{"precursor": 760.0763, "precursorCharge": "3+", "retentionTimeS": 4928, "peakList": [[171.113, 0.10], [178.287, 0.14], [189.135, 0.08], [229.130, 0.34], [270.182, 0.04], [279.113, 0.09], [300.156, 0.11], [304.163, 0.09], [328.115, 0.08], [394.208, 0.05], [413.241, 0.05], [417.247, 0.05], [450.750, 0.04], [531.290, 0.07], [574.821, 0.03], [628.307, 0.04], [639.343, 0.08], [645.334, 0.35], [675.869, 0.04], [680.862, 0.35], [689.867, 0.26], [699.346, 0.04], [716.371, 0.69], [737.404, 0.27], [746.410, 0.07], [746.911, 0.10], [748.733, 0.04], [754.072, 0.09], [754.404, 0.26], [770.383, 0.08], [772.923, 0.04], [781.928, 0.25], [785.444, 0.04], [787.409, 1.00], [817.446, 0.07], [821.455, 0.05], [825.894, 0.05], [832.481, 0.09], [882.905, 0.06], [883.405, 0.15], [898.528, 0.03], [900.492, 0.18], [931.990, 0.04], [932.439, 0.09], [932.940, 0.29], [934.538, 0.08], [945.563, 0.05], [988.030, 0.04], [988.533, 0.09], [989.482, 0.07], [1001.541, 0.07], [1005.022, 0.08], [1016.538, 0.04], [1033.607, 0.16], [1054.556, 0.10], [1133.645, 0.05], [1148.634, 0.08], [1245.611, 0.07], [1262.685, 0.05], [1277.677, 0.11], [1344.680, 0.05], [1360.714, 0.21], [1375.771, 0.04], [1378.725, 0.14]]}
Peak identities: 189.135 -> y1, 304.163 -> y2, 417.247 -> y3, 531.290 -> y4, 645.334 -> y5, 716.371 -> y6, 787.409 -> y7, 394.208 -> y7++, 900.492 -> y8, 450.750 -> y8++, 1001.541 -> y9, 1245.611 -> y11, 1344.680 -> y12, 1005.022 -> y18++, 1054.556 -> y19++, 171.113 -> b2, 270.182 -> b3, 821.455 -> b8, 934.538 -> b9, 1033.607 -> b10, 1148.634 -> b11, 574.821 -> b11++, 1277.677 -> b12, 639.343 -> b12++, 1378.725 -> b13, 689.867 -> b13++, 746.410 -> b14++, 781.928 -> b15++, 817.446 -> b16++, 988.030 -> b19++, 628.307 -> y5-NH3, 699.346 -> y6-NH3, 770.383 -> y7-NH3, 1360.714 -> b13-H2O, 680.862 -> b13-H2O++, 737.404 -> b14-H2O++, 772.923 -> b15-H2O++, 754.072 -> precursor-H2O+++, 754.404 -> precursor-NH3+++, 746.911 -> b14++ isotope, 988.533 -> b19++ isotope
Potential peptides:
* VAVTELAHIVDETLAANNLDR[Methyl] (65%)
* VAVTELAHIVDETLAANNLD[Methyl]R (25%)
The fragments leave the site open.
Species: Escherichia coli

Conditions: The sample was prepared from Escherichia coli. Conditions of this sample: fraction: peptide SEC fraction 7. Protease for the digest: trypsin. MS2 spectra: HCD, acquired on Orbitrap Fusion Lumos.